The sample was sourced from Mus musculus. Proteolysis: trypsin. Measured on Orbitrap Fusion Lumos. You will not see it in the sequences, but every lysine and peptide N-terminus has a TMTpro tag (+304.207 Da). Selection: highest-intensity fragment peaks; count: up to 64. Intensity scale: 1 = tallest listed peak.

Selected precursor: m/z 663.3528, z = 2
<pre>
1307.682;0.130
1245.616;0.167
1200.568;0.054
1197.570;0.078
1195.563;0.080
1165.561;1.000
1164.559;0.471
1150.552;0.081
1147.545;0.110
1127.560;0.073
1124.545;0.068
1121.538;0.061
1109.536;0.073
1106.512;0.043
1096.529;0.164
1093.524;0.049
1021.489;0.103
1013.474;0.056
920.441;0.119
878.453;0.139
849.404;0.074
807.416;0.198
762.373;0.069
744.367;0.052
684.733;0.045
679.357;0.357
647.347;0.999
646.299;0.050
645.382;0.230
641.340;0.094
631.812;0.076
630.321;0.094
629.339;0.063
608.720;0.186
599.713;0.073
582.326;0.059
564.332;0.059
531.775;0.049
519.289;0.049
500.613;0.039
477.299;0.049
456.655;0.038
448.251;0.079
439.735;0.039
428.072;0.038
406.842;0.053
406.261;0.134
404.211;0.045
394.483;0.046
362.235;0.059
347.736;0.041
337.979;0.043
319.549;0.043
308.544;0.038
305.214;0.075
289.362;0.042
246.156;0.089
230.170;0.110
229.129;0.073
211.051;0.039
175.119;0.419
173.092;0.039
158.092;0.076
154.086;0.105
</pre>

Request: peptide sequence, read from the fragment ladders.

In neutral form, the 2+ precursor at m/z 663.3528 has a mass of 1324.691 Da.

y ions, from the C-terminus, starting at water plus a proton (19.018):
y1 175.119: +156.101 = R
y2 246.156: +71.037 = A
y4 448.251: +202.095 = a mass that would fit A + M, or C + V, or T + T
y5 519.289: +71.038 = A
y6 647.347: +128.058 = Q
y7 762.373: +115.026 = D
y8 849.404: +87.031 = S
y9 920.441: +71.037 = A
From the end of the y ladder to the whole peptide (MH+): 405.26 = T with the terminal +304.21

b series, read from the N-terminus, beginning at a proton (1.007):
b1 406.261: +405.254 = T with the terminal +304.21
b2 477.299: +71.038 = A
b3 564.332: +87.033 = S
b4 679.357: +115.025 = D
b5 807.416: +128.059 = Q
b6 878.453: +71.037 = A

The steps fix TASDQA[gap 202.095]AR, where a mass stands for residues that they leave open.

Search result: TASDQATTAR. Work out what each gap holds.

TT accounts for the 202.095 gap (calc. 202.095).
Total: 1324.691 Da calculated, 1324.691 Da from the precursor.

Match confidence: firm
Identified fragments: y1 at 175.119; y2 at 246.156; y4 at 448.251; y5 at 519.289; y6 at 647.347; y7 at 762.373; y8 at 849.404; y9 at 920.441; b1 at 406.261; b2 at 477.299; b3 at 564.332; b4 at 679.357; b5 at 807.416; b6 at 878.453; y1-17 at 158.092; y2-17 at 229.129; y6-18 at 629.339; y6-17 at 630.321; y7-18 at 744.367; internal-AT at 173.092; tag ion at 305.214